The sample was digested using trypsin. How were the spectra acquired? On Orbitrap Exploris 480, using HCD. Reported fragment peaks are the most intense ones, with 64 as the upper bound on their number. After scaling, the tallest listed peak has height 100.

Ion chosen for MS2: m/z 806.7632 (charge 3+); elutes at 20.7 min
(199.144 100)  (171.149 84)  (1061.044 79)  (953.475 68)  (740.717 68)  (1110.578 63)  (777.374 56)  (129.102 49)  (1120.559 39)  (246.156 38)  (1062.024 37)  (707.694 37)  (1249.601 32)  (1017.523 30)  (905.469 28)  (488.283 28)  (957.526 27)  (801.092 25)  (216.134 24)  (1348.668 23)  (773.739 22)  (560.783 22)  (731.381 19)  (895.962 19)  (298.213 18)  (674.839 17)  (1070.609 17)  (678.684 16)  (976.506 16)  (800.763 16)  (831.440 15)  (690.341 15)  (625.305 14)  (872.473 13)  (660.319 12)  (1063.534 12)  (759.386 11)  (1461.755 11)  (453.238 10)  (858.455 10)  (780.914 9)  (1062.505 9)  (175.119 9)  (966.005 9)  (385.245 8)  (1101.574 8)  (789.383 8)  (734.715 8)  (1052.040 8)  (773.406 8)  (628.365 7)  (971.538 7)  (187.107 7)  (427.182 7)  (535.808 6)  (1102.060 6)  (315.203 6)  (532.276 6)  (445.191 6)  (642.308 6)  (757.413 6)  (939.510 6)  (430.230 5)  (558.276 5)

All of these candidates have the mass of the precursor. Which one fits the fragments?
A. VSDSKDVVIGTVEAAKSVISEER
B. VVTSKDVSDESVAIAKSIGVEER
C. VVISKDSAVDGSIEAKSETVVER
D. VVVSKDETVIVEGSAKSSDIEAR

The answer is D, VVVSKDETVIVEGSAKSSDIEAR. b and y ions matched to peaks: 3 for A, 4 for B, 3 for C and 35 for D.

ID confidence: 0.99
Identified fragments: 175.119 = y1, 246.156 = y2, 488.283 = y4, 690.341 = y6, 777.374 = y7, 905.469 = y8, 453.238 = y8(2+), 976.506 = y9, 1063.534 = y10, 532.276 = y10(2+), 1120.559 = y11, 560.783 = y11(2+), 1249.601 = y12, 625.305 = y12(2+), 1348.668 = y13, 674.839 = y13(2+), 1461.755 = y14, 731.381 = y14(2+), 780.914 = y15(2+), 831.440 = y16(2+), 895.962 = y17(2+), 953.475 = y18(2+), 1017.523 = y19(2+), 1061.044 = y20(2+), 707.694 = y20(3+), 1110.578 = y21(2+), 740.717 = y21(3+), 773.739 = y22(3+), 199.144 = b2, 298.213 = b3, 385.245 = b4, 628.365 = b6, 757.413 = b7, 858.455 = b8, 957.526 = b9, 1070.609 = b10, 535.808 = b10(2+), 966.005 = b19(2+), 1052.040 = y20-H2O(2+), 1101.574 = y21-H2O(2+), 1102.060 = y21-NH3(2+), 939.510 = b9-H2O, 171.149 = a2, 800.763 = precursor-H2O(3+), 801.092 = precursor-NH3(3+), 187.107 = internal VS, 216.134 = internal SK, 315.203 = internal VSK, 430.230 = internal VSKD, 445.191 = internal DETV